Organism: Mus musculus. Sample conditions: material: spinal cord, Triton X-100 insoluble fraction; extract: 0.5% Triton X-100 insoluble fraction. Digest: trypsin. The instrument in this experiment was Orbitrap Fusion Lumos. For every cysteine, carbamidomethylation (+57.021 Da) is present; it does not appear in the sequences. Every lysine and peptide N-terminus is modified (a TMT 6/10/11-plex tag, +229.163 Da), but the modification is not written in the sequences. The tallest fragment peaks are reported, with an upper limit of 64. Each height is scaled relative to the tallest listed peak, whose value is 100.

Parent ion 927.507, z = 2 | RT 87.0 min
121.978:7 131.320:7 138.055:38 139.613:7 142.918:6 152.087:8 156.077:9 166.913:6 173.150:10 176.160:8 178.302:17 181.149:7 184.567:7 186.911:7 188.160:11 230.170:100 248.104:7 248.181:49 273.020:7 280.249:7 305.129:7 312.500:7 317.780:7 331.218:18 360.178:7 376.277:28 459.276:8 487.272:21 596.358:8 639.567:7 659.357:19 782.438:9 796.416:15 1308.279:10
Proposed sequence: TQAEHYLWYGK
Probability: 99%
Could also be: -
PTMs: only the fixed ones | Formula: C82[13C]8H130N18[15N]2O22 | Share of listed intensity explained: 41% | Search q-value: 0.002 | Taxon: Mus musculus | Precursor neutral mass: 1852.999 Da
Peak identities: 376.277 y1, 596.358 y3, 782.438 y4, 331.218 b1, 459.276 b2, 659.357 b4, 796.416 b5, 230.170 whole tag